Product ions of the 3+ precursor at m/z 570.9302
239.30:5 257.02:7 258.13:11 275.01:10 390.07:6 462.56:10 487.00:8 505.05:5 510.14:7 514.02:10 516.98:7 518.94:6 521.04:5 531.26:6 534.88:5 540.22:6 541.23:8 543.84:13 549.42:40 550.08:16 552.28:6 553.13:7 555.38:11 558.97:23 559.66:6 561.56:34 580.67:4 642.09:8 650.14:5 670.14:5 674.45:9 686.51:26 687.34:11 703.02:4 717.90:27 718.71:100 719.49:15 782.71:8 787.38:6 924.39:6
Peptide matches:
- M[Oxidation]EIM[Oxidation]HIHHPYDQK, secure
Modifications: oxidation on M1 and oxidation on M4 | Chemical formula: C74H111N21O22S2 | Mass error: +2.0 ppm | Bond coverage: 5 of 12 | Protein's organism: Trichococcus patagoniensis | Residues whose order the peaks leave open: M1-E2, I3-H5, I6-H8, Y10-D11, Q12-K13
Assignments: y2-NH3 at 258.13, y2 at 275.01, y7^2 or b7^2 at 462.56, b8^2 at 531.26, y4 at 553.13, y5 at 650.14, b5 at 674.45, y11^2 at 717.90, b11^2 at 718.71, b12^2 or y12^2 at 782.71

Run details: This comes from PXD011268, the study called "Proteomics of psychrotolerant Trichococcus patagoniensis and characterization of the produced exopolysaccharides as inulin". The sample derives from Trichococcus patagoniensis. Sample details: strain: DSM 18806T; material: cells; treatment: growth at 30 °C; extract: French press lysate, in-gel tryptic digest; fraction: gel slice c. Protein cleavage by trypsin. The instrument in this experiment was LTQ Orbitrap; ions were fragmented by CID. Fragment m/z values are accurate only to about 0.5.